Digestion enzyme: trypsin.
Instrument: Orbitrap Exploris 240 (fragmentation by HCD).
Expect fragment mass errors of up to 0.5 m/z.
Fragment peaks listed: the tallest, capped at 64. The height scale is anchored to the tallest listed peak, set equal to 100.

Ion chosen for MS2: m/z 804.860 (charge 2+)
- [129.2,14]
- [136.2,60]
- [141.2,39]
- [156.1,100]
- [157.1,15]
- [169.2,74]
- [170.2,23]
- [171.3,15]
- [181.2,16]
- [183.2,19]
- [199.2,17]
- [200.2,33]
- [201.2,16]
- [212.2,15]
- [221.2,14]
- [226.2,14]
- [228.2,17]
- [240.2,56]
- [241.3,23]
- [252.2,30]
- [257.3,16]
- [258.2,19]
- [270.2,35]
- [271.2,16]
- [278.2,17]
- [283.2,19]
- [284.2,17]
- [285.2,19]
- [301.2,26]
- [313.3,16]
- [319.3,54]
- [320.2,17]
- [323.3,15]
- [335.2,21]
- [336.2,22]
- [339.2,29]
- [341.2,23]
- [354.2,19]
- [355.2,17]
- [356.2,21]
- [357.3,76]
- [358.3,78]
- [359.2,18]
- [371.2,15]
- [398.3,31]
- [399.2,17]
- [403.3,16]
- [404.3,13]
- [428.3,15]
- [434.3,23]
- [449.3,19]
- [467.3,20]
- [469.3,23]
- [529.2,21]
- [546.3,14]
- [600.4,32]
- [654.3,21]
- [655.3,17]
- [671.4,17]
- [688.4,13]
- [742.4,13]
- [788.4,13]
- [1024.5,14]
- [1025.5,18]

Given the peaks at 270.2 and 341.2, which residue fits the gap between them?
The step is 71.0; alanine (A) has residue mass 71.0 and matches it.

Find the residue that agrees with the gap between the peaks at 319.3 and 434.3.
The two peaks differ by 115.0; this matches aspartate (D), residue mass 115.0.

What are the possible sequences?
APTAQVQQMGYDYH - 99%

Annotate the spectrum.
156.1 (y1 +H), 319.3 (y2 +Y), 434.3 (y3 +D), 654.3 (y5 +GY), 169.2 (b2 +AP), 270.2 (b3 +T), 341.2 (b4 +A), 469.3 (b5 +Q), 301.2 (y2-H2O), 1024.5 (y8-NH3), 252.2 (b3-H2O), 323.3 (b4-H2O), 141.2 (a2), 313.3 (a4), 136.2 (Y immonium)

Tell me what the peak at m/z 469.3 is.
m/z 469.3 = b5; the first 5 residues (APTAQ), charge 1+.